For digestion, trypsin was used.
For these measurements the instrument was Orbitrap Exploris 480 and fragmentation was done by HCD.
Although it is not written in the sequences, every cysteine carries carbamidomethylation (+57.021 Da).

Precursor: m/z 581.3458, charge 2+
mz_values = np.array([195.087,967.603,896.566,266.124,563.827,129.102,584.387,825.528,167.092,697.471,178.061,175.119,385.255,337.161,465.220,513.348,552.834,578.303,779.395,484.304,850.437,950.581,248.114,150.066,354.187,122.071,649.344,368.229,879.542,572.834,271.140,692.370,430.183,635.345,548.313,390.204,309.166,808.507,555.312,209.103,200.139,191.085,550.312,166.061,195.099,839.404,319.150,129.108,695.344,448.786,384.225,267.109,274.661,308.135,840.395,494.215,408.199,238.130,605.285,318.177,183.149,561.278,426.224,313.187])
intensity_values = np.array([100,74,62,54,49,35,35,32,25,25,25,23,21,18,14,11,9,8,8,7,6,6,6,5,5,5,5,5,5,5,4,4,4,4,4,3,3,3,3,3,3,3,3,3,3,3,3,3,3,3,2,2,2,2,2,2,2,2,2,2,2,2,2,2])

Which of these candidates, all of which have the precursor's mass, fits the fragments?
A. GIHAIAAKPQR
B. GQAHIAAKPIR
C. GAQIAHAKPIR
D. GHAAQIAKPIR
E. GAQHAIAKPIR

The peptide is GHAAQIAKPIR (D).

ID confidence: firm
Ion assignments: 195.087 = b2; 967.603 = y9; 896.566 = y8; 266.124 = b3; 584.387 = y5; 825.528 = y7; 167.092 = a2; 697.471 = y6; 175.119 = y1; 385.255 = y3; 337.161 = b4; 465.220 = b5; 513.348 = y4; 552.834 = y10^2; 578.303 = b6; 484.304 = y9^2; 950.581 = y9-NH3; 248.114 = b3-H2O; 649.344 = b7; 368.229 = y3-NH3; 879.542 = y8-NH3; 572.834 = prec-NH3^2; 271.140 = AAQ internal; 309.166 = a4; 808.507 = y7-NH3; 209.103 = HA internal; 200.139 = AK internal; 550.312 = a6; 319.150 = b4-H2O; 448.786 = y8^2; 384.225 = AAQI internal; 408.199 = HAAQ internal; 238.130 = a3; 561.278 = b6-NH3; 313.187 = AQI internal